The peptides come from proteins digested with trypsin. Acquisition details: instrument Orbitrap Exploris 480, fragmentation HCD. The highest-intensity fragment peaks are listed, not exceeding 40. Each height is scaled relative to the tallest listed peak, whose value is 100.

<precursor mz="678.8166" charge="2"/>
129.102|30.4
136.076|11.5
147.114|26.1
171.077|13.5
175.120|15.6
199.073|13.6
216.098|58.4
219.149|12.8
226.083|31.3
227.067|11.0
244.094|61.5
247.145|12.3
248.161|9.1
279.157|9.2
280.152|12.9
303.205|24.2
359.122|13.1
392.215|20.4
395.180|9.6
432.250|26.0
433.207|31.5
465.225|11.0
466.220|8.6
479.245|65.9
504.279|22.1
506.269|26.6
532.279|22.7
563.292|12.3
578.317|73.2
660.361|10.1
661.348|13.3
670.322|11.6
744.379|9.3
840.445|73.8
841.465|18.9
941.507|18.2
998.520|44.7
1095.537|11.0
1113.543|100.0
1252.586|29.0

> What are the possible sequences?
  NEDGTYVVSGSTK	high

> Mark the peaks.
y1 at 147.114 | y2 at 248.161 | y4 at 392.215 | y5 at 479.245 | y6 at 578.317 | y8 at 840.445 | y9 at 941.507 | y10 at 998.520 | y11 at 1113.543 | b2 at 244.094 | b3 at 359.122 | y1-H2O at 129.102 | y7-NH3 at 660.361 | y11-H2O at 1095.537 | b2-H2O at 226.083 | b2-NH3 at 227.067 | a2 at 216.098 | imm(Y) at 136.076

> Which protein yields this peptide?
Peptidase M28 (Celly_3141, F0RE03, Cellulophaga lytica), residues 170 to 182.

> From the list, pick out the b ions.
b2 and b3.